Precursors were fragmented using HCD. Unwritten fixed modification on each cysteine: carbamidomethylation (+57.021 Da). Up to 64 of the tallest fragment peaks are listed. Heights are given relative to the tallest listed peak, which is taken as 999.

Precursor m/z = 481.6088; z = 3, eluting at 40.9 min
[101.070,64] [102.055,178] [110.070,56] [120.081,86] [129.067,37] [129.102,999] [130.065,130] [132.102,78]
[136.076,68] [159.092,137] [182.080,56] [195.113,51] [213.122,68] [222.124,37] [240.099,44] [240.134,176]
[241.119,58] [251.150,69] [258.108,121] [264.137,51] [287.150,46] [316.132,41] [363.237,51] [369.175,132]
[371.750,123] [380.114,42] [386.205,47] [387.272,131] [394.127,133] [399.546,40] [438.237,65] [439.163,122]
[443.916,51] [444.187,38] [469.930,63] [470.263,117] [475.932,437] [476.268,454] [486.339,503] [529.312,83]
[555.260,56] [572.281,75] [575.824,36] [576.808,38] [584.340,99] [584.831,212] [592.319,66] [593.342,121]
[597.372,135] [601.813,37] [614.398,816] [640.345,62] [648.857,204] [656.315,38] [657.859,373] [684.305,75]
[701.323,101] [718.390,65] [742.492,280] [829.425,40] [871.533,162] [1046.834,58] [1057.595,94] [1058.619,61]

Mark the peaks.
132.102 -> y(1)+, 387.272 -> y(3)+, 486.339 -> y(4)+, 614.398 -> y(5)+, 742.492 -> y(6)+, 371.750 -> y(6)++, 871.533 -> y(7)+, 529.312 -> y(8)++, 593.342 -> y(9)++, 657.859 -> y(10)++, 386.205 -> b(3)+, 572.281 -> b(4)+, 701.323 -> b(5)+, 829.425 -> b(6)+, 597.372 -> y(5)-NH3+, 363.237 -> y(6)-NH3++, 584.340 -> y(9)-H2O++, 584.831 -> y(9)-NH3++, 648.857 -> y(10)-H2O++, 240.134 -> b(2)-H2O+, 241.119 -> b(2)-NH3+, 369.175 -> b(3)-NH3+, 555.260 -> b(4)-NH3+, 684.305 -> b(5)-NH3+, 475.932 -> parent-NH3+++, 240.099 -> internal EQ-H2O, 258.108 -> internal EQ, 444.187 -> internal EQW, 101.070 -> imm Q, 102.055 -> imm E, 159.092 -> imm W, 476.268 -> parent-NH3+++ M+1

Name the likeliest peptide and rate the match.
KEQWEKQVRVL
Conf.: firm, 99%

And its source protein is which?
Catenin alpha-1 (CTNNA1, P35221), residues 488 to 498.

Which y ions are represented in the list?
y1, y3, y4, y5, y6, y7, y8, y9 and y10.

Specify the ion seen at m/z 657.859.
m/z 657.859 is assigned as y(10)++, that is, the last 10 residues (EQWEKQVRVL), charge 2+.